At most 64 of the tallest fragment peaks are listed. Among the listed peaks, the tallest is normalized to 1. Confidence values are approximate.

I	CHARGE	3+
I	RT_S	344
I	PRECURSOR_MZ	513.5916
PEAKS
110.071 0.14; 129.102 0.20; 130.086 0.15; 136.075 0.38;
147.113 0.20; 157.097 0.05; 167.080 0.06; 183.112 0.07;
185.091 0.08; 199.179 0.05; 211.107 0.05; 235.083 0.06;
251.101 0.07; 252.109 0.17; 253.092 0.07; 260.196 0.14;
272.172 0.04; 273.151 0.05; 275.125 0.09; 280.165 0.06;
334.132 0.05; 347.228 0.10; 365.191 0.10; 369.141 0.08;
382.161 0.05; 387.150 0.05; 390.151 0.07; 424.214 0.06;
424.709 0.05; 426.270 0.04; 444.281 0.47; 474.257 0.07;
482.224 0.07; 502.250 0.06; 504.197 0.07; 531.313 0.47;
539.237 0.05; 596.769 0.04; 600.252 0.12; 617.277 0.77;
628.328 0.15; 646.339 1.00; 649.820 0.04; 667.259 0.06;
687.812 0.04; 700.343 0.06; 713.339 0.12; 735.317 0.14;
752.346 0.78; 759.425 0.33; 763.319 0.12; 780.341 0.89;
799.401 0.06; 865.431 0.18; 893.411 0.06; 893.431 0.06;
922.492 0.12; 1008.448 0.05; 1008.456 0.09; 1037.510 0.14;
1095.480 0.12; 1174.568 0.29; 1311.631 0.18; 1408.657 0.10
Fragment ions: immonium H at 110.071; y1-H2O at 129.102; y1-NH3 at 130.086; immonium Y at 136.075; y1 at 147.113; SP-CO internal at 157.097; SP-H2O internal at 167.080; SP internal at 185.091; b2-NH3 at 211.107; NH internal at 252.109; HD internal at 253.092; y2 at 260.196; HH internal at 275.125; y3 at 347.228; b3 at 365.191; b6-NH3²⁺ at 382.161; DSPS internal at 387.150; HHD internal at 390.151; y4-H2O at 426.270; y4 at 444.281; a4 at 474.257; b4 at 502.250; NHHD internal at 504.197; y5 at 531.313; b9-H2O²⁺ at 539.237; b10²⁺ at 596.769; b5-NH3 at 600.252; b5 at 617.277; y6-H2O at 628.328; y6 at 646.339; y12²⁺ at 713.339; a6 at 752.346; y7 at 759.425; b6-NH3 at 763.319; b6 at 780.341; a7 at 865.431; b7 at 893.431; y8 at 922.492; b8 at 1008.456; y9 at 1037.510; b9 at 1095.480; y10 at 1174.568; y11 at 1311.631; y12-NH3 at 1408.657
Leading candidate: LNHHDYIDSPSLK
Estimated probability: 0.99
Elemental formula: C68H103N19O22
Theoretical neutral mass: 1537.7525 Da
Mass error: +0.3 ppm
Backbone bonds with an ion: 12 of 12
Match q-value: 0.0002
Neutral mass: 1537.753 Da

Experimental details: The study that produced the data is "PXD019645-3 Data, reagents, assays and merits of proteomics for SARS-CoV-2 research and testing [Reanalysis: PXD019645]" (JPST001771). Experimental condition: material: cells. Enzyme: trypsin. The data come from Orbitrap Fusion Lumos.